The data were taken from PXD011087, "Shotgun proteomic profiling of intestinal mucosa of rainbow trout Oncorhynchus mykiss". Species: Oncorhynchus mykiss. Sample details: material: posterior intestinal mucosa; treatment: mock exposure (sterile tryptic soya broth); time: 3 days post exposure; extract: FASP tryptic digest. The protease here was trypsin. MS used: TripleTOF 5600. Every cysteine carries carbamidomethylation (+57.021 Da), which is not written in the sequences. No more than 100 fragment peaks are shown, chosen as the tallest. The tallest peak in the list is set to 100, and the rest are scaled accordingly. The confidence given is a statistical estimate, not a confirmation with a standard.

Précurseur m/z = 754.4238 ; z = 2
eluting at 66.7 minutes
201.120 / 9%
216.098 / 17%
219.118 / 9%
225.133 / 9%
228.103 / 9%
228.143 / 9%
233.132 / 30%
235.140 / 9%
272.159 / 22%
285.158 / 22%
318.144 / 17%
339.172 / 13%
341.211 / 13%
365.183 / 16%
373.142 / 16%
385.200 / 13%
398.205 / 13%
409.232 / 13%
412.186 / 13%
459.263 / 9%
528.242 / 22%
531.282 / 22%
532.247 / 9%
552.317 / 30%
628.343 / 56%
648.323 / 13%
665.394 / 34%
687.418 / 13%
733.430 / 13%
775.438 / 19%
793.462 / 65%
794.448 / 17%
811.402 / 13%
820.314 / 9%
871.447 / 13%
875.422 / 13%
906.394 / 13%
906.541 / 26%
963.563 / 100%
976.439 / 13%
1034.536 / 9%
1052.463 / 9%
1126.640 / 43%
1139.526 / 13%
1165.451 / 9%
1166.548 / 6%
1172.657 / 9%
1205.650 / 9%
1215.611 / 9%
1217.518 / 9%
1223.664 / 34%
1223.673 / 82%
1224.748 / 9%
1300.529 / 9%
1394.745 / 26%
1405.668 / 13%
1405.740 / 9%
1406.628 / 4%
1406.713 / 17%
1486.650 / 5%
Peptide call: IGNPYGLQITYLR
Confidence: 90%
Modifications: none | Precursor mass error: +9.0 ppm | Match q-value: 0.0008 | Order taken from the database: G2-N3, T10-R13
Identified fragments: y4 (552.317), y5 (665.394), y6 (793.462), y7 (906.541), y8 (963.563), y9 (1126.640), y10 (1223.673), y12 (1394.745), b3 (285.158), y6-H2O (775.438), y10-H2O (1205.650), b4-NH3 (365.183), b5-NH3 (528.242), internal-PYG (318.144)